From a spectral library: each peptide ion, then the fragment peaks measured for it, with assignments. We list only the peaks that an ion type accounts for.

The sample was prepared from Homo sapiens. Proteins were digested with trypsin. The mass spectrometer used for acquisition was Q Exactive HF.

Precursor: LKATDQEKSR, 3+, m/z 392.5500
175.120	28 y1
262.153	19 y2
315.172	25 y5-H2O^2+
315.667	18 y5-NH3^2+
381.690	22 y6^2+
390.243	18 y3
432.214	76 y7^2+
467.732	100 y8^2+
519.289	20 y4
531.778	18 y9^2+
647.346	28 y5
762.375	48 y6
863.409	16 y7
Confidence in the match: very strong, 99%

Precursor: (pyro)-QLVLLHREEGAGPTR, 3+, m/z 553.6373
110.072	28 immonium H
175.119	31 y1
197.129	12 a2
324.190	36 b3
437.275	8 b4
486.746	48 y9^2+
555.277	100 y10^2+
558.294	8 y6
611.816	99 y11^2+
668.360	86 y12^2+
717.892	13 y13^2+
Confidence in the match: very strong, 99%

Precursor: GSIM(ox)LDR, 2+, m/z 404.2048
112.087	8 immonium R-NH3
117.066	12 a2
145.060	22 b2
175.119	81 y1
240.134	41 b3-H2O
258.145	10 b3
290.146	11 y2
486.268	100 y4-CH4SO
550.263	86 y4
599.347	25 y5-CH4SO
663.349	10 y5
Confidence in the match: strong, 90%

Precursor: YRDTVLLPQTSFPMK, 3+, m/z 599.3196
120.081	25 immonium F
129.103	28 y1-H2O
130.087	13 y1-NH3
147.113	23 y1
226.119	27 int. PQ
309.155	15 b5-H2O^2+
375.201	24 y3
468.236	55 y8^2+
635.313	22 b5
710.348	23 y6
720.402	31 a6
748.401	100 b6
833.490	56 a7
838.408	18 y7
861.480	54 b7
935.471	44 y8
Confidence in the match: very strong, 99%

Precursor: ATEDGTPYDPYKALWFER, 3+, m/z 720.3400
120.081	20 immonium F
136.076	20 immonium Y
145.097	15 a2
155.081	15 b2-H2O
159.092	14 immonium W
173.093	12 b2
175.120	13 y1
233.127	22 int. PY-CO
261.123	13 int. PY
376.151	49 int. PYD
605.317	13 y9^2+
637.311	18 y4
662.838	17 y10^2+
750.394	15 y5
792.892	88 y12^2+
821.421	46 y6
920.445	13 y15-H2O^2+
929.461	16 y15^2+
1209.643	100 y9
Confidence in the match: very strong, 99%